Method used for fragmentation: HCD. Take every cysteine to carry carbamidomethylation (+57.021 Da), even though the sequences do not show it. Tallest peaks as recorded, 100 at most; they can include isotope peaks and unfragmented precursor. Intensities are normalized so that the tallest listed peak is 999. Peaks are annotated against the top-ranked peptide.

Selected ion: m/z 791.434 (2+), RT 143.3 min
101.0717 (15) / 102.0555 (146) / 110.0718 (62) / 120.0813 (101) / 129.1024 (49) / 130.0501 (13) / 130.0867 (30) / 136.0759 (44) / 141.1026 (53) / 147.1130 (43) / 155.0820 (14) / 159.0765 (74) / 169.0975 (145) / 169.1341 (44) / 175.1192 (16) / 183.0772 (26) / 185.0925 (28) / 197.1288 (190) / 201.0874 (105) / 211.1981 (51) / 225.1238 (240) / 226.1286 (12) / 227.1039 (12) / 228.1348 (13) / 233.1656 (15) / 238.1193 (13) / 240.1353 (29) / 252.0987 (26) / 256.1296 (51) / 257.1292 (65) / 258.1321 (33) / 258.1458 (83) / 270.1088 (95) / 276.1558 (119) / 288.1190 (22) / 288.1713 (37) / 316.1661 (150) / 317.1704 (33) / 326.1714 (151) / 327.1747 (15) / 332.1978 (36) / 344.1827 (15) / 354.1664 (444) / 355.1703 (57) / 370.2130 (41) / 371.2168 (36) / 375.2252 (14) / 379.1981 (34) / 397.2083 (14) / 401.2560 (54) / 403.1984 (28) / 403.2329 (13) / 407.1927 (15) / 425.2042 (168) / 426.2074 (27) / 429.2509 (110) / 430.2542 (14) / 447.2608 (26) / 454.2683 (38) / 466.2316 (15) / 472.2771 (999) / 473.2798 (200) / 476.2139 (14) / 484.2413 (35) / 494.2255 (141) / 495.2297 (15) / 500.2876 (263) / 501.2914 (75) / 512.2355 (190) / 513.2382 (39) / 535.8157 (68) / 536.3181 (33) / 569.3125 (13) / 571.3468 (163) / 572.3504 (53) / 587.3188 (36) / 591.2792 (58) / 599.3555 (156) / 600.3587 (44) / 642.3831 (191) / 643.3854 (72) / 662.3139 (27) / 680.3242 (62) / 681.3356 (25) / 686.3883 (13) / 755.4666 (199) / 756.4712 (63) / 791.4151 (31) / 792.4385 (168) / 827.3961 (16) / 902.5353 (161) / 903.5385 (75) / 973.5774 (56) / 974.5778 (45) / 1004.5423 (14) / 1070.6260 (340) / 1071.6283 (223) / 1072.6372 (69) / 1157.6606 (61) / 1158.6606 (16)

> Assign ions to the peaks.
147.1130: y1 +K
276.1558: y2 +E
375.2252: y3 +V
472.2771: y4 +P
571.3468: y5 +V
642.3831: y6 +A
755.4666: y7 +L
902.5353: y8 +F
973.5774: y9 +A
1070.6260: y10 +P
535.8157: y10++
1157.6606: y11 +S
225.1238: b2 +[Gln->pyro-Glu]-QL
354.1664: b3 +E
425.2042: b4 +A
512.2355: b5 +S
680.3242: b7 +PA
827.3961: b8 +F
129.1024: y1-H2O
130.0867: y1-NH3
258.1458: y2-H2O
454.2683: y4-H2O
407.1927: b4-H2O
494.2255: b5-H2O
591.2792: b6-H2O
662.3139: b7-H2O
197.1288: a2
326.1714: a3
397.2083: a4
484.2413: a5
141.1026: internal PA-CO
159.0765: internal AS
169.0975: internal PA
183.0772: internal EA-H2O
185.0925: internal SP
201.0874: internal EA
238.1193: internal ASP-H2O
256.1296: internal ASP
270.1088: internal EAS-H2O
288.1190: internal EAS
316.1661: internal PAF
332.1978: internal AFL
403.1984: internal SPAF
403.2329: internal AFLA
429.2509: internal PAFL
500.2876: internal PAFLA
599.3555: internal PAFLAV
101.0717: imm. Q
102.0555: imm. E
120.0813: imm. F
226.1286: b2 isotope
317.1704: internal PAF isotope
327.1747: a3 isotope
355.1703: b3 isotope
426.2074: b4 isotope
430.2542: internal PAFL isotope
473.2798: y4 isotope
495.2297: b5-H2O isotope
501.2914: internal PAFLA isotope
513.2382: b5 isotope
536.3181: y10++ isotope
572.3504: y5 isotope
600.3587: internal PAFLAV isotope
643.3854: y6 isotope
756.4712: y7 isotope
903.5385: y8 isotope
974.5778: y9 isotope
1071.6283: y10 isotope
1072.6372: y10 2nd isotope
1158.6606: y11 isotope

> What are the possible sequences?
[Gln->pyro-Glu]-QLEASPAFLAVPVEK
Estimated probability: 0.99

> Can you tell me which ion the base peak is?
It is y4 at m/z 472.2771: the last 4 residues (PVEK), charge 1+.